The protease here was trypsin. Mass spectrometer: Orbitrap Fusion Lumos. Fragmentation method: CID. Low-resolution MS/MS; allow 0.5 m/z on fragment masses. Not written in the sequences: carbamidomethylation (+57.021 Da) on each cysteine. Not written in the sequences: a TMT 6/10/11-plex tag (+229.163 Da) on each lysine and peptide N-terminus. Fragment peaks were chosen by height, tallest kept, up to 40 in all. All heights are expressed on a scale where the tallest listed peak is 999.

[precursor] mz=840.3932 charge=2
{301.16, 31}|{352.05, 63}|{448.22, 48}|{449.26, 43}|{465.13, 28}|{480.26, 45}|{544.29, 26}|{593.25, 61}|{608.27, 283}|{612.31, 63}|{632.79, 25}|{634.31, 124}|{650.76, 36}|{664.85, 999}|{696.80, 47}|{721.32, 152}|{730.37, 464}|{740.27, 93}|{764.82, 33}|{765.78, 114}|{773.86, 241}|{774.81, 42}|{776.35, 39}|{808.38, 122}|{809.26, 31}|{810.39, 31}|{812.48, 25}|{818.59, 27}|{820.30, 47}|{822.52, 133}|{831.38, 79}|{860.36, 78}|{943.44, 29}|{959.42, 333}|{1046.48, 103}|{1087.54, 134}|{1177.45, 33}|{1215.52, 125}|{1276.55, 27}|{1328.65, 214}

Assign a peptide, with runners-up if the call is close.
AM(+15.99)ADPEVQQIMSD 99%

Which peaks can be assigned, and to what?
301.16 -> b1, 352.05 -> y3, 448.22 -> b2, 465.13 -> y4, 593.25 -> y5, 634.31 -> b4, 721.32 -> y6, 820.30 -> y7, 831.38 -> p-H2O^2, 860.36 -> b6, 959.42 -> b7, 1046.48 -> y9, 1087.54 -> b8, 1215.52 -> b9, 1328.65 -> b10